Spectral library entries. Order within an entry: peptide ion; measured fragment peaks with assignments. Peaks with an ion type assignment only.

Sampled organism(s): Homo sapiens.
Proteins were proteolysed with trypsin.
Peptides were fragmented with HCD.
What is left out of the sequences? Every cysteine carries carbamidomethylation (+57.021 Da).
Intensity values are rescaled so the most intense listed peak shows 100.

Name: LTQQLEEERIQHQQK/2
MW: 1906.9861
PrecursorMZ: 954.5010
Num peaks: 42
101.071 34 imm Q
110.072 26 imm H
129.102 17 y1-H2O
197.129 13 b2-H2O
230.113 10 internal TQ
257.125 26 internal QQ
257.161 18 y2-H2O
258.145 23 y2-NH3
266.123 17 internal QH
275.172 28 y2
325.186 24 b3-H2O
343.199 11 b3
358.173 10 internal TQQ
385.219 43 y3-H2O
386.202 43 y3-NH3
403.231 28 y3
471.256 26 b4
540.290 46 y4
668.348 14 y5
753.390 18 b12(2+)
753.889 20 b12(2+) iso1
774.895 14 y12-NH3(2+)
783.408 12 y12(2+)
817.421 41 b13(2+)
838.924 28 y13-NH3(2+)
847.431 24 y13(2+)
881.446 54 b14(2+)
881.946 66 b14(2+) iso1
897.959 23 y14(2+)
945.498 45 prec-H2O(2+)
945.992 100 prec-NH3(2+)
1066.578 21 y8
1127.571 16 b9
1195.609 26 y9
1240.653 15 b10
1324.656 34 y10
1368.711 43 b11
1437.754 24 y11
1505.769 31 b12
1506.769 43 b12 iso1
1565.789 13 y12
1633.849 18 b13
Estimated confidence: secure